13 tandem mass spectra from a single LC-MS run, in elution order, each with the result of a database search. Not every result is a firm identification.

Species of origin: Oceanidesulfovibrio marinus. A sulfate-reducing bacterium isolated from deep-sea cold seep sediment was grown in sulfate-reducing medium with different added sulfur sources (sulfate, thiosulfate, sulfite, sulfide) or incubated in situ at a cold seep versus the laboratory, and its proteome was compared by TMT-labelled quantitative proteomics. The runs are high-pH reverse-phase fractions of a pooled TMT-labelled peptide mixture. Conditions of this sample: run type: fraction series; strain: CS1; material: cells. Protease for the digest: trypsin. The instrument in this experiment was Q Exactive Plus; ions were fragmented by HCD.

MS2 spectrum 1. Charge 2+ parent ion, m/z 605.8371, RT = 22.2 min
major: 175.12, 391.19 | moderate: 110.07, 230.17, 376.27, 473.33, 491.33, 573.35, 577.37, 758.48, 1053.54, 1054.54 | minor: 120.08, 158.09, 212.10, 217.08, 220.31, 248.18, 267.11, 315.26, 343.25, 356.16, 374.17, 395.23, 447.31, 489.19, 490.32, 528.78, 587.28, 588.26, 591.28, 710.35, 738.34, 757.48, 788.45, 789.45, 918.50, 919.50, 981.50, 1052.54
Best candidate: [TMT6plex]-GGSC[Carbamidomethyl]FPK[TMT6plex] (tentative)
Fragment matches:
230.17	intact tag
473.33	y2
376.27	y1
738.34	b5
120.08	imm F
591.28	b4
710.35	a5

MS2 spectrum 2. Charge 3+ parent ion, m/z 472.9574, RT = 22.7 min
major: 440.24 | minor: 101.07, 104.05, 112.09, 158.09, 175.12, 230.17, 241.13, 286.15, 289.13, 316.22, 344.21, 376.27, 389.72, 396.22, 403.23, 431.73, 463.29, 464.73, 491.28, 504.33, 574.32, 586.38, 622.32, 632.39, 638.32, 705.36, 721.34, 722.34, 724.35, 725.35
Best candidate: [TMT6plex]-SVGLQAGAQK[TMT6plex] (fair)
Fragment matches:
230.17	intact tag
376.27	y1
586.38	b4
504.33	y2
101.07	imm Q
632.39	y4

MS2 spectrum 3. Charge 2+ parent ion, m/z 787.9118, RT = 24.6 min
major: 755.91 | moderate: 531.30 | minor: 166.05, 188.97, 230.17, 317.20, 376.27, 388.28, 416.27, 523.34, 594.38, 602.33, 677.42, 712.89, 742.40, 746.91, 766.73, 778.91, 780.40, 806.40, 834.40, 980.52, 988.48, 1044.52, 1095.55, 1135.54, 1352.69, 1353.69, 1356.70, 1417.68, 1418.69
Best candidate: [TMT6plex]-SVDSSEM[Oxidation]AFK[TMT6plex] (firm)
PTMs: a TMT 6/10/11-plex tag on the N-terminus, oxidation on M7 and a TMT 6/10/11-plex tag on K10
Molecular formula: C62[13C]8H113N13[15N]2O23S
Bonds covered: 7 of 9
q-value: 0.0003
Species: Oceanidesulfovibrio marinus
Order not shown by the fragments: S4-E6
Fragment matches:
755.91	parent-CH4SO^2+
531.30	b3
230.17	intact tag
376.27	y1
980.52	y7-CH4SO
317.20	b1
778.91	parent-H2O^2+
416.27	b2
523.34	y2
834.40	b6
594.38	y3
388.28	a2
1044.52	y7
677.42	y4-CH4SO
806.40	a6
1095.55	y8-CH4SO
988.48	b8-CH4SO
1135.54	b9-CH4SO

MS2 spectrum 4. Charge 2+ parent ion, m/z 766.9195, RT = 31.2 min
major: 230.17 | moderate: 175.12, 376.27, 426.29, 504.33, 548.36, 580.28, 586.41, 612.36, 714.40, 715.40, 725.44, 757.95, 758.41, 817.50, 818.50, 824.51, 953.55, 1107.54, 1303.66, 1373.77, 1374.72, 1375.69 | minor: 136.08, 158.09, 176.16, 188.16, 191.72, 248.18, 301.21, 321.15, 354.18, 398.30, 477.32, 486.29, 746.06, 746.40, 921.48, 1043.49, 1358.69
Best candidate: [TMT6plex]-PVGELVENQYR (firm)
PTMs: a TMT 6/10/11-plex tag on the N-terminus
Molecular formula: C65[13C]4H110N17[15N]O21
Bonds covered: 6 of 10
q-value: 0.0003
Species: Oceanidesulfovibrio marinus
Order not shown by the fragments: P1-V2, G3-E4, N8-Y10
Fragment matches:
230.17	intact tag
175.12	y1
580.28	y4
426.29	b2
953.55	b7
725.44	b5
824.51	b6
1107.54	y9
612.36	b4
758.41	parent-NH3^2+
398.30	a2
136.08	imm Y
921.48	y7
321.15	y2-NH3
158.09	y1-NH3

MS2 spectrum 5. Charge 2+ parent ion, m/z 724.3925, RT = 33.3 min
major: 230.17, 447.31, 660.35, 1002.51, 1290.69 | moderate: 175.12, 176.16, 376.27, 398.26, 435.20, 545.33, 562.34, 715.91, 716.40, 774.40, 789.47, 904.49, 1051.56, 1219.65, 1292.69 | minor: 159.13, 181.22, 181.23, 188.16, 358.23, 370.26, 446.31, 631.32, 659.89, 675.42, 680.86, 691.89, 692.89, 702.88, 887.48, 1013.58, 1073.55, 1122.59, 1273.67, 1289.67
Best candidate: [TMT6plex]-QVLQISDMER (speculative)
Fragment matches:
230.17	intact tag
175.12	y1
435.20	y3
1273.67	b9
358.23	b1
1013.58	b7

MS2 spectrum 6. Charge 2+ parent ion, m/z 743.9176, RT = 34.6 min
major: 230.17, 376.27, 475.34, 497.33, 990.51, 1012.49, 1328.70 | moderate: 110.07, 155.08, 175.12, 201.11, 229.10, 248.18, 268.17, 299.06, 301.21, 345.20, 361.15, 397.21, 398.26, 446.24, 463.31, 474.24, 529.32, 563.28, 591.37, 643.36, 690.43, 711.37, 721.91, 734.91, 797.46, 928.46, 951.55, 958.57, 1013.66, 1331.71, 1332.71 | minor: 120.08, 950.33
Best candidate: [TMT6plex]-AVEQAFDVK[TMT6plex] with a sodium ion in place of a proton (+21.982 Da); the site is not settled (speculative)
Fragment matches:
230.17	intact tag
376.27	y1
475.34	y2
1012.49	b7
734.91	parent-H2O^2+
301.21	b1
120.08	imm F

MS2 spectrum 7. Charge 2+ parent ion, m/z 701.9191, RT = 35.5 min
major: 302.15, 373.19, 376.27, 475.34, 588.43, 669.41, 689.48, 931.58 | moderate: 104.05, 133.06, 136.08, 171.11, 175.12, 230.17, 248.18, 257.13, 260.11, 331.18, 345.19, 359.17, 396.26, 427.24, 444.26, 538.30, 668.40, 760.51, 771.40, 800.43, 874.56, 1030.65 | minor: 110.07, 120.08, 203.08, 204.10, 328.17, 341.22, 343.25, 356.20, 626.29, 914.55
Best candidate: LGMAVGNATLVK[TMT6plex] (firm)
PTMs: a TMT 6/10/11-plex tag on K12
Molecular formula: C59[13C]4H112N15[15N]O17S
Bonds covered: 10 of 11
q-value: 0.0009
Species: Oceanidesulfovibrio marinus
Order not shown by the fragments: L1-G2
Fragment matches:
931.58	y7
376.27	y1
475.34	y2
689.48	y4
588.43	y3
302.15	b3
373.19	b4
760.51	y5
230.17	intact tag
104.05	imm M
260.11	int(GMA)
1030.65	y8
874.56	y6
345.19	a4
359.17	int(GMAV)
171.11	b2
203.08	int(MA)
626.29	b7-NH3
914.55	y7-NH3

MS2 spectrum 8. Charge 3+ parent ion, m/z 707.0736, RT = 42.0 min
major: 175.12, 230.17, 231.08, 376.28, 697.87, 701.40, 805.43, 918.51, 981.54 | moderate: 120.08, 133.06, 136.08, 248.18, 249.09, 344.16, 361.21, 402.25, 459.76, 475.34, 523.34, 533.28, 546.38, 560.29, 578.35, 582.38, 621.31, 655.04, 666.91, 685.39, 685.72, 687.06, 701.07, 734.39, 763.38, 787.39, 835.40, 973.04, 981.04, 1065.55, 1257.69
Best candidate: unknown

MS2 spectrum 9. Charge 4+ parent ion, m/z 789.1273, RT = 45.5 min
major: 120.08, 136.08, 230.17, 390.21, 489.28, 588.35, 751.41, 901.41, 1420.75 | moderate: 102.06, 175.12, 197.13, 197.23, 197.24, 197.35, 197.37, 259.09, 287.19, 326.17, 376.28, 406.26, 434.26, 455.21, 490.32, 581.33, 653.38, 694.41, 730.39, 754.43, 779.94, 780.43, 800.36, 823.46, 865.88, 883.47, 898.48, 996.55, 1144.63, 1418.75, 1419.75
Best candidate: LVFTHPFEAGHTM[Oxidation]DMAPVEEFYVVSQR (fair); or LVFTHPFEAGHTMDM[Oxidation]APVEEFYVVSQR (speculative)
Same sequence; the site is what is uncertain.
Species: Oceanidesulfovibrio marinus
Fragment matches for the first candidate:
120.08	imm F
489.28	y4
588.35	y5
136.08	imm Y
751.41	y6
901.41	b16^2+
390.21	y3
102.06	imm E
865.88	b15^2+
175.12	y1
455.21	int(PVEE)
898.48	y7
326.17	int(PVE)
259.09	int(EE)
197.13	int(PV)
800.36	b14^2+

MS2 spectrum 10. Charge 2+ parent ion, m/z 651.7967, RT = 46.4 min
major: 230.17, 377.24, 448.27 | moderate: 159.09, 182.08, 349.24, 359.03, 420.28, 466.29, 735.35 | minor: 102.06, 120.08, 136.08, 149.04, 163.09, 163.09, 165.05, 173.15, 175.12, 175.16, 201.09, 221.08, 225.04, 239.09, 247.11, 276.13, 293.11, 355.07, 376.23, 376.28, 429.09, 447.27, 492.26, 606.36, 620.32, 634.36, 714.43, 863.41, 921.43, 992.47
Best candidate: [TMT6plex]-FDAGDWAEY (firm)
PTMs: a TMT 6/10/11-plex tag on the N-terminus
Molecular formula: C58[13C]4H80N11[15N]O19
Bonds covered: 7 of 8
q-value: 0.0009
Species: Oceanidesulfovibrio marinus
Order not shown by the fragments: A3-G4
Fragment matches:
377.24	b1
230.17	intact tag
349.24	a1
735.35	b5
159.09	imm W
182.08	y1
293.11	y2-H2O
921.43	b6
136.08	imm Y
201.09	int(AE)
102.06	imm E
120.08	imm F
992.47	b7
620.32	b4
492.26	b2

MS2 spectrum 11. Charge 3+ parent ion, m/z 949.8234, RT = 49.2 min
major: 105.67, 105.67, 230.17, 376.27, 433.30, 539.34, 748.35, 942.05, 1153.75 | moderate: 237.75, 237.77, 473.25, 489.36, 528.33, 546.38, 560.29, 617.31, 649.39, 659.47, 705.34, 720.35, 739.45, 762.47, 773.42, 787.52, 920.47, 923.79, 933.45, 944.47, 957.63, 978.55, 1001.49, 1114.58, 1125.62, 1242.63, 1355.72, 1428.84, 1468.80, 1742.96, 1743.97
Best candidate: [TMT6plex]-ATYTSVNDEQAIEAFN[Deamidated]TLC[Carbamidomethyl]LK[TMT6plex] (good)
PTMs: a TMT 6/10/11-plex tag on the N-terminus, deamidation on N16, carbamidomethylation on C19 and a TMT 6/10/11-plex tag on K21
Molecular formula: C119[13C]8H201N27[15N]2O42S
Bonds covered: 6 of 20
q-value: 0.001
Species: Oceanidesulfovibrio marinus
Order not shown by the fragments: A1-A14, N16-T17
Fragment matches:
376.27	y1
230.17	intact tag
978.55	y6
762.47	y4
649.39	y3
1125.62	y7
489.36	y2

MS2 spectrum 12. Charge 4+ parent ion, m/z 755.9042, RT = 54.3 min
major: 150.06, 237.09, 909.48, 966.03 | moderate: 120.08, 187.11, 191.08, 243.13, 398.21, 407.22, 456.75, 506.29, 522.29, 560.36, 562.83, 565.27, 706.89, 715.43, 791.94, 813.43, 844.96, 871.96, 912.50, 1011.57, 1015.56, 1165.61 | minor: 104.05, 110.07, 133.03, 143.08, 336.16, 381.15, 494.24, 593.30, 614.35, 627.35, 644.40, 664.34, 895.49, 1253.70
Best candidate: [TMT6plex]-PGIFAFSSEIC[Carbamidomethyl]GLNAAIPDRDPSK[TMT6plex] (good)
PTMs: a TMT 6/10/11-plex tag on the N-terminus, carbamidomethylation on C11 and a TMT 6/10/11-plex tag on K24
Molecular formula: C129[13C]8H216N32[15N]2O40S
Bonds covered: 9 of 23
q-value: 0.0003
Species: Oceanidesulfovibrio marinus
Order not shown by the fragments: P1-F4, F6-E9, G12-L13, N14-A15, A16-I17, P18-D21, P22-K24
Fragment matches:
871.96	y14^2+
120.08	imm F
522.29	y7^2+
791.94	y13^2+
715.43	b5
706.89	y11^2+
560.36	y3
1165.61	b9
614.35	y9^2+
644.40	b4

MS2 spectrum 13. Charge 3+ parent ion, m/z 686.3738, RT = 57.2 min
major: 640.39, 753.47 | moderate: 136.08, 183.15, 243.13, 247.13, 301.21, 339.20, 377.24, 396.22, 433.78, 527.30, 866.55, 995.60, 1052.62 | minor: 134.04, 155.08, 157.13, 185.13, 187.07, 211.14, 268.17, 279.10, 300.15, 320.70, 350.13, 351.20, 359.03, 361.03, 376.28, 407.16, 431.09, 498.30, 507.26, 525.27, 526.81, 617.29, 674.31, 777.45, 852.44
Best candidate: [TMT6plex]-APELLLEGPLQYDAAID (firm)
PTMs: a TMT 6/10/11-plex tag on the N-terminus
Molecular formula: C91[13C]4H150N19[15N]O30
Bonds covered: 9 of 16
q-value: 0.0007
Order not shown by the fragments: P2-E3, P9-A15
Fragment matches:
753.47	b5
640.39	b4
247.13	y2
995.60	b7
866.55	b6
339.20	int(PLQ)
1052.62	b8
527.30	b3
396.22	int(GPLQ)
301.21	b1
136.08	imm Y
183.15	int(PL-CO)
243.13	int(EL)
407.16	int(QYD)
157.13	int(AI-CO)
279.10	int(YD)
211.14	int(PL)
617.29	int(PLQYD)
155.08	int(GP)
268.17	int(GPL)
350.13	int(YDA)
300.15	y3-H2O
134.04	y1
185.13	int(AI)
187.07	int(EG)